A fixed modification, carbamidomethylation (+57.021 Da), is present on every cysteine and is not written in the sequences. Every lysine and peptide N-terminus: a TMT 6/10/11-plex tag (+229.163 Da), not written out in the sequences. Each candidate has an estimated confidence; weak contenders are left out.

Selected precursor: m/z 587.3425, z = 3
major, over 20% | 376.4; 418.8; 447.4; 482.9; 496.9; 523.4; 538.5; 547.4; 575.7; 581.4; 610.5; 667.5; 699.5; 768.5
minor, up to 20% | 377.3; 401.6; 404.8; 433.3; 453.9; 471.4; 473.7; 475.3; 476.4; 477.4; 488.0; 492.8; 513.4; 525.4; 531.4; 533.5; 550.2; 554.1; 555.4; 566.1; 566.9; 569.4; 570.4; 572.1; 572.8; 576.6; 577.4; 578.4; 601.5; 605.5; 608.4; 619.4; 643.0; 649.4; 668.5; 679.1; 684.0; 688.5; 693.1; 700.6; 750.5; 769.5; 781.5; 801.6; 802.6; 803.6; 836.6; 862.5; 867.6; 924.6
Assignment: IQVEHGVTGSFK
Confidence: firm, 99%
PTMs: only the fixed ones; Theoretical neutral mass: 1759.0034 Da; Precursor error: +1.3 ppm; Matched intensity: 79%; Protein match: Phosphatidylinositol 4-phosphate 3-kinase C2 domain-containing subunit beta (PIK3C2B, O00750); Residues: 1141-1152; Taxon: Homo sapiens; Observed mass: 1759.006 Da; Stretches of unproven order: I1-Q2
Fragment ions:
376.4,y1
377.3,y1 M+1
418.8,b5^2+
447.4,b6^2+
471.4,b2
496.9,b7^2+
523.4,y2
531.4,y8^2+
538.5,b8-H2O^2+
547.4,b8^2+
566.9,b9-H2O^2+
570.4,b3
575.7,b9^2+
581.4,prec-H2O^3+
610.5,y3
619.4,b10^2+
649.4,y4-H2O
667.5,y4
668.5,y4 M+1
684.0,b11-H2O^2+
693.1,b11^2+
699.5,b4
700.6,b4 M+1
750.5,y5-H2O
768.5,y5
769.5,y5 M+1
836.6,b5
867.6,y6
924.6,y7

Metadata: The sample was prepared from Homo sapiens. The sample: run type: fraction series; strain: Jurkat; material: cells; health: T-cell acute lymphoblastic leukemia cell line; time: 4 hours; tmt channels: vehicle (DMSO) x3, ALV1 1 µM, ALV2 1 µM; fraction: 11. The digestion used trypsin. Precursors were fragmented using CID; instrument: Orbitrap Fusion Lumos. Fragment masses are of low resolution, good to about 0.5 m/z.